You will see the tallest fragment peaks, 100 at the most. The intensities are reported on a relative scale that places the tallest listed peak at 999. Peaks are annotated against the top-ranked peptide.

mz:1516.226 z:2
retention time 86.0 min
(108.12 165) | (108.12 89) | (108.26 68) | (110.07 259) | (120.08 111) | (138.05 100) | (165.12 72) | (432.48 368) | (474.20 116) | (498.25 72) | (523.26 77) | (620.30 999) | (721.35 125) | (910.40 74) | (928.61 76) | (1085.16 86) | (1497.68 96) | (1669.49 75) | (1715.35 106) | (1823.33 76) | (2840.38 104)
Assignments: 620.30 = y6+, 110.07 = imm. H, 721.35 = y7+, 120.08 = imm. F, 523.26 = y5+, 498.25 = b5+
Peptide matches:
#1 GVFHGIENFINEASYMSILGMTPGFGDK | 60%
#2 none of these | 40%

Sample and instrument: Origin (species): Mus musculus. The sample: strain: C57BL/6J; material: hippocampus; time: 7 days after status epilepticus induction. enzyme=trypsin. What were the spectra measured on? Q Exactive.